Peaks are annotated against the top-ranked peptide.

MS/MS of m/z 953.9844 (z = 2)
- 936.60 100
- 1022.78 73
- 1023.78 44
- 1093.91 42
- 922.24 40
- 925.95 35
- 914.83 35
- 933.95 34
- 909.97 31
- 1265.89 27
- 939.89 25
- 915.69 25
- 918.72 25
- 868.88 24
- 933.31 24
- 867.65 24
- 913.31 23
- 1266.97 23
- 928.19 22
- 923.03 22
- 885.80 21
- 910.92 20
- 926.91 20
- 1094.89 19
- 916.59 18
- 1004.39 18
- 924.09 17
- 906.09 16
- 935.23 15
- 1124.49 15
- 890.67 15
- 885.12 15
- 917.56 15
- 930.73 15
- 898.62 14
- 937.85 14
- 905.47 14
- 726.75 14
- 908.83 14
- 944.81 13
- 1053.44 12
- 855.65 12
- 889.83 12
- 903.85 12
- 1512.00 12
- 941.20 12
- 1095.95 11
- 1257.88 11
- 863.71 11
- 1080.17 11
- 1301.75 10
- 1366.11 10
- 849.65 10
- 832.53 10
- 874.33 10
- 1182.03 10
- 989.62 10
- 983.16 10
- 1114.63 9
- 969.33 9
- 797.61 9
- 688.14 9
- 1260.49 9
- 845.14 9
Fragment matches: {"y7": 726.75, "b9-NH3": 797.61, "b10-H2O": 867.65, "b10": 885.80, "y19++": 918.72, "y9": 925.95, "y9 13C": 926.91, "y10": 1022.78, "y10 13C": 1023.78, "y11": 1093.91, "y11 13C": 1094.89, "b13": 1182.03, "y13": 1265.89, "y13 13C": 1266.97, "b15": 1366.11}
Peptide matches:
* ANNAATVTAAPAQPSPPSNK	0.90
PTMs: none
Calculated monoisotopic mass: 1905.9545 Da
Mass error: -0.1 ppm
Backbone bonds with an ion: 7 of 19
Source protein: non-specific serine/threonine protein kinase (CPK17-2_2, D8S806)
Organism: Selaginella moellendorffii
Observed mass: 1905.954 Da
Order not fixed by the main ion series: N2-V7, T8-A9, A12-Q13, P14-S15, P16-K20

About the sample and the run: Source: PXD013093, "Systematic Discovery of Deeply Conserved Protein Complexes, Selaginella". Origin (species): Selaginella moellendorffii. Recorded for this sample: run type: fraction series; material: green tissue; extract: native protein extract, size exclusion chromatography; fraction: SEC fraction 20. Cleaved with trypsin. Acquisition was done on Orbitrap Fusion Lumos. Fragment masses are of low resolution, good to about 0.5 m/z.